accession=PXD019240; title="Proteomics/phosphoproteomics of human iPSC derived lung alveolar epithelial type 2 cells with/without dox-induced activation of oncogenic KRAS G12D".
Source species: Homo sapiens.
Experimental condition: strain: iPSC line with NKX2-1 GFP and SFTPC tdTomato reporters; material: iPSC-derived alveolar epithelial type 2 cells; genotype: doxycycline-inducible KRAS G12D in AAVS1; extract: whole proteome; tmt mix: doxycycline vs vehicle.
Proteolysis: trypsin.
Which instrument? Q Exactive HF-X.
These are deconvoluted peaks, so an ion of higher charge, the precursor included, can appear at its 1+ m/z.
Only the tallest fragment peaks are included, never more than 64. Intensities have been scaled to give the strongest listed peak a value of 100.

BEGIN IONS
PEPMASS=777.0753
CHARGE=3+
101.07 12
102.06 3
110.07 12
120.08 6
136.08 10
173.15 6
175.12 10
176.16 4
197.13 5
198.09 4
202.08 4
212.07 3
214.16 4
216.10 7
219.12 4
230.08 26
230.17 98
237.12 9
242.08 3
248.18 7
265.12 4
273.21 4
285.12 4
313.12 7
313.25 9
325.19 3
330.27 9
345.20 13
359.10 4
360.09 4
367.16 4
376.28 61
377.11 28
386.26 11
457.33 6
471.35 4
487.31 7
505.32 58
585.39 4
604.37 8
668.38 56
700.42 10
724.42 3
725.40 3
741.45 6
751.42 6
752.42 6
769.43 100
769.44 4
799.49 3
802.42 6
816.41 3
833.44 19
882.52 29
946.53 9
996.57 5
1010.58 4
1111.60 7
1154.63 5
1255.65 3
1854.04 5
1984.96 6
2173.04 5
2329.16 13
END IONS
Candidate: DNM(ox)VK(tmt)LNDGSQITYEK(tmt)
Posterior probability: 99%
Next best: nothing close
Calculated mass: 2328.2037 Da
Share of listed intensity explained: 79%
Protein match: Apoptosis-inducing factor 1, mitochondrial (AIFM1, O95831)
Taxon: Homo sapiens
Measured neutral mass: 2328.204 Da
Order not shown by the fragments: D1-N2, N7-D8, G9-S10
Fragment assignments: imm. Q at 101.07, imm. E at 102.06, imm. Y at 136.08, internal SQ-H2O at 198.09, a2 at 202.08, b2-H2O at 212.07, internal SQ at 216.10, b2 at 230.08, cleaved tag at 230.17, internal TY-CO at 237.12, internal TY at 265.12, b3-CH4SO at 313.12, b3-H2O at 359.10, b3-NH3 at 360.09, y1 at 376.28, b3 at 377.11, internal VK(tmt) at 457.33, internal K(tmt)L at 471.35, y2-H2O at 487.31, y2 at 505.32, internal K(tmt)LN at 585.39, internal M(ox)VK(tmt) at 604.37, y3 at 668.38, internal K(tmt)LND at 700.42, y4-H2O at 751.42, y4 at 769.43, b5-CH4SO at 769.44, b5-NH3 at 816.41, b5 at 833.44, y5 at 882.52, b6 at 946.53, b7-CH4SO at 996.57, y6 at 1010.58, b8-CH4SO at 1111.60, y8 at 1154.63, b10-CH4SO at 1255.65, y12 at 1854.04